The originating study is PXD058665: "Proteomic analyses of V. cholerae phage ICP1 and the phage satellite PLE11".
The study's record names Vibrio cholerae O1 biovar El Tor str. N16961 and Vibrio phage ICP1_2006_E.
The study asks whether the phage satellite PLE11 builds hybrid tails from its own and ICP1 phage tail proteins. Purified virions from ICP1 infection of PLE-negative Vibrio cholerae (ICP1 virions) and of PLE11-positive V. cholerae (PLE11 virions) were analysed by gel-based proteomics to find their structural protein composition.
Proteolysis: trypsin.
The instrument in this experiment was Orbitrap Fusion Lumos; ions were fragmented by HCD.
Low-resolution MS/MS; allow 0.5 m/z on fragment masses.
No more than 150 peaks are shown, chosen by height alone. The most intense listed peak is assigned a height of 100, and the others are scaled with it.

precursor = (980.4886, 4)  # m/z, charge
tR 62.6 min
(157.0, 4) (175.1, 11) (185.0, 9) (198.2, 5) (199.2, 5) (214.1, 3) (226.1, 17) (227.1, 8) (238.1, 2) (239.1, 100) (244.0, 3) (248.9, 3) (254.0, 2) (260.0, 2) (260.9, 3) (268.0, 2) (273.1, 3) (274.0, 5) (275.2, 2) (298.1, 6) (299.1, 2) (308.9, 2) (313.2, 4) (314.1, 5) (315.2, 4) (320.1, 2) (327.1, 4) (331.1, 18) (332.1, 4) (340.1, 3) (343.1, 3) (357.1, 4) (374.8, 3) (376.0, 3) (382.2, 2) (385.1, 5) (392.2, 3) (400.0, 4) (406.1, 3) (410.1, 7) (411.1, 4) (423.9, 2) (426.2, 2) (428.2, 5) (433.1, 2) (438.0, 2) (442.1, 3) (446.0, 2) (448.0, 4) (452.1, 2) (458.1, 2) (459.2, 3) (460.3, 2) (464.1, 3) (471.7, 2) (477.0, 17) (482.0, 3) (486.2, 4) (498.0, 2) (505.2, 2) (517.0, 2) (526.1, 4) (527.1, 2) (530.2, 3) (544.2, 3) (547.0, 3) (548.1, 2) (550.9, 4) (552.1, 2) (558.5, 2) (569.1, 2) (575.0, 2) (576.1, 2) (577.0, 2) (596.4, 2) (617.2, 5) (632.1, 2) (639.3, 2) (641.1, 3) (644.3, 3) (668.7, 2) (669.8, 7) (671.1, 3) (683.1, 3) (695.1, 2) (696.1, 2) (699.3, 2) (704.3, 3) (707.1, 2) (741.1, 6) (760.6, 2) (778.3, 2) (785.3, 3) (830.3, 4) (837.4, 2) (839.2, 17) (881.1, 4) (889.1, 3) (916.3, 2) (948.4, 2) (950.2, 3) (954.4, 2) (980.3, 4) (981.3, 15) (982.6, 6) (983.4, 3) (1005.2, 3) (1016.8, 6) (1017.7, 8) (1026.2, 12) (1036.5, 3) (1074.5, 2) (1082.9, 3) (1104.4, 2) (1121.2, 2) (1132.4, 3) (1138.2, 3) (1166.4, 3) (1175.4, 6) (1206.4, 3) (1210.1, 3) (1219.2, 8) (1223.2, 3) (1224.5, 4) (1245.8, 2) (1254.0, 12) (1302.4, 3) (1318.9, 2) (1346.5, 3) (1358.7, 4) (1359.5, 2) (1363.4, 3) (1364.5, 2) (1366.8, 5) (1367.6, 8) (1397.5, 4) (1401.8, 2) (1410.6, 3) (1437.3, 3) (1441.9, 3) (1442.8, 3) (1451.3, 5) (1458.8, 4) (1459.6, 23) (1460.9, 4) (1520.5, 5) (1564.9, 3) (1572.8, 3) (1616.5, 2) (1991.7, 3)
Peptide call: AATTTFLAPQPSPQASGQISGETPVGSGGTSTTKEEDRR isolated at M+1
Confidence: 0.10
Next best: AATTTFLAPQPSPQASGQISGETPVGSGGTSTTKEEDR(+0.98)R 0.10; AATTTFLAPQ(+0.98)PSPQASGQISGETPVGSGGTSTTKEEDRR 0.05; AATTTFLAPQPSPQASGQ(+0.98)ISGETPVGSGGTSTTKEEDRR 0.05
Measured neutral mass: 3917.925 Da (M+1 peak)
Annotated peaks, taking the likeliest candidate: y1+ at 175.1; b3-H2O+ at 226.1; b3+ at 244.0; y2+ at 331.1; y5+ at 704.3; y16++ at 839.2; y20++ at 1026.2; y25++ at 1254.0